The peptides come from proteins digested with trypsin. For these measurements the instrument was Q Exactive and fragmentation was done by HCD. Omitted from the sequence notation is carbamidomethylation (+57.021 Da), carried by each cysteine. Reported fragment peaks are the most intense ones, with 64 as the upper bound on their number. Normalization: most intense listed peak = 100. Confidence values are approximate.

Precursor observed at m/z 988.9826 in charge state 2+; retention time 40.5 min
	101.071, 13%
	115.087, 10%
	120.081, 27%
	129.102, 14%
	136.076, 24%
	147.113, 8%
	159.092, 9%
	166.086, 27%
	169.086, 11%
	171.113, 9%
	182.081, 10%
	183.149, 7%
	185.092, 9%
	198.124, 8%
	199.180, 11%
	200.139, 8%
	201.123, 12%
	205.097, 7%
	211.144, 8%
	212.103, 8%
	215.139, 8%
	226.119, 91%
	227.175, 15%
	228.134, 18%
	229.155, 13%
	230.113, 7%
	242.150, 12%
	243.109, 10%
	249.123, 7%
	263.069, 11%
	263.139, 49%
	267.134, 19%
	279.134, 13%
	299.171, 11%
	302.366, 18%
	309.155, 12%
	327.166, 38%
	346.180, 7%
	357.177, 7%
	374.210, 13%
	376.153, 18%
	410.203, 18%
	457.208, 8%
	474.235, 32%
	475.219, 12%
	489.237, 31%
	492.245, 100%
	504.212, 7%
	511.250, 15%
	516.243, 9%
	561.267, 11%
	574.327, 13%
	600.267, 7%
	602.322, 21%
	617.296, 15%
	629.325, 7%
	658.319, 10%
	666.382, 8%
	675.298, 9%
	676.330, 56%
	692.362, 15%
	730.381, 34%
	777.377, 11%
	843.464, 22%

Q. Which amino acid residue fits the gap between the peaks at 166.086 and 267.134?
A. The difference is 101.048, which corresponds to threonine (T), residue mass 101.048.

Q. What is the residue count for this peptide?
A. 17 residues in total.

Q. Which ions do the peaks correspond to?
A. 101.071 [imm. Q] | 120.081 [imm. F] | 166.086 [y1] | 185.092 [internal PS] | 198.124 [internal PQ-CO] | 199.180 [a2] | 200.139 [internal IN-CO] | 212.103 [internal QT-H2O] | 226.119 [internal PQ] | 227.175 [b2] | 228.134 [internal IN] | 230.113 [internal QT] | 242.150 [internal LQ] | 243.109 [internal NQ] | 249.123 [y2-H2O] | 263.069 [internal M[Oxidation]D] | 267.134 [y2] | 309.155 [internal PQT-H2O] | 327.166 [internal PQT] | 357.177 [internal DLQ] | 374.210 [b3] | 376.153 [internal LM[Oxidation]D] | 410.203 [internal PSPQ] | 474.235 [y4-H2O] | 475.219 [y4-NH3] | 489.237 [b4] | 492.245 [y4] | 504.212 [internal M[Oxidation]DLQ] | 511.250 [internal PSPQT] | 561.267 [y5-H2O] | 574.327 [a5] | 602.322 [b5] | 658.319 [y6-H2O] | 666.382 [b6-CH4SO] | 676.330 [y6] | 730.381 [b6] | 777.377 [y7] | 843.464 [b7]

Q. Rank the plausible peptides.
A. ILM[Oxidation]DLQINQDTPSPQTF, probability 99%

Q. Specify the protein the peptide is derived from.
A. Type IV pilus secretin PilQ (I8Y58_000459, A0AAN5KP38), residues 590 to 606 (other genes whose proteins hold it: 4).

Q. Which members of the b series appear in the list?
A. b2, b3, b4, b5, b6 and b7.

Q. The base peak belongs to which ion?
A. The signal at m/z 492.245 corresponds to y4, namely the last 4 residues (PQTF), charge 1+.